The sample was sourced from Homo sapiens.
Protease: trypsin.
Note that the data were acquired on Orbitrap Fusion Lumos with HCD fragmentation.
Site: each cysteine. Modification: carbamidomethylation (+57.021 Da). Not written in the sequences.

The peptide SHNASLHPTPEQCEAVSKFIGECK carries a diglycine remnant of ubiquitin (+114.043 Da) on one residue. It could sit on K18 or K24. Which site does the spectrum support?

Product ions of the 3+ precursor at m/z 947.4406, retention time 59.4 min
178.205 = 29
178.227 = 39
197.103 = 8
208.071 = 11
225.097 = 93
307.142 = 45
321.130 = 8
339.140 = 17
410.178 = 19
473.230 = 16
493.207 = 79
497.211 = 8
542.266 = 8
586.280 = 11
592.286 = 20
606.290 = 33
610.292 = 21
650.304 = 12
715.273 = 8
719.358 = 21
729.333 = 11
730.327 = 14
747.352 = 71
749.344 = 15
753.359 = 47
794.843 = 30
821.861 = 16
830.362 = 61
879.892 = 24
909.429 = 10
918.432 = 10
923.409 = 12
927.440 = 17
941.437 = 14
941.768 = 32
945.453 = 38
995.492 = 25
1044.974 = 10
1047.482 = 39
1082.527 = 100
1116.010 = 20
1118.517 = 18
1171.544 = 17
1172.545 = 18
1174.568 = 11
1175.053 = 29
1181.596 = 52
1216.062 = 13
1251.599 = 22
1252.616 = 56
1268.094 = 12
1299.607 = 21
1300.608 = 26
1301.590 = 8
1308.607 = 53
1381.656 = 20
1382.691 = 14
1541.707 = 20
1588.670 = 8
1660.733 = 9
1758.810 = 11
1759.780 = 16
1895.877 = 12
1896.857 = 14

The fragment evidence, y2+ at 307.142, y4+ at 493.207 and y6+ at 753.359, agrees with K18 but not with K24. The peptide is SHNASLHPTPEQCEAVSK(gg)FIGECK; the site is K18.

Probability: 99%
Fragment ions: 197.10 [a2+] | 225.10 [b2+] | 307.14 [y2+] | 321.13 [b3-H2O+] | 339.14 [b3+] | 410.18 [b4+] | 473.23 [b9++] | 493.21 [y4+] | 497.21 [b5+] | 586.28 [b11++] | 592.29 [b6-H2O+] | 606.29 [y5+] | 610.29 [b6+] | 650.30 [b12++] | 715.27 [PEQCEA internal] | 719.36 [a7+] | 729.33 [b7-H2O+] | 730.33 [b13++] | 747.35 [b7+] | 753.36 [y6+] | 794.84 [b14++] | 830.36 [b15++] | 879.89 [b16++] | 918.43 [y23+++] | 923.41 [b17++] | 927.44 [b9-H2O+] | 941.44 [p-H2O+++] | 941.77 [p-NH3+++] | 945.45 [b9+] | 995.49 [y7+] | 1047.48 [y17++] | 1082.53 [y8+] | 1116.01 [y18++] | 1171.54 [b11+] | 1172.55 [y19++] | 1174.57 [b20++] | 1181.60 [y9+] | 1216.06 [y20++] | 1251.60 [y21++] | 1299.61 [b12+] | 1300.61 [b12+ isotope] | 1308.61 [y22++] | 1541.71 [y12+] | 1588.67 [b14+] | 1895.88 [y15+]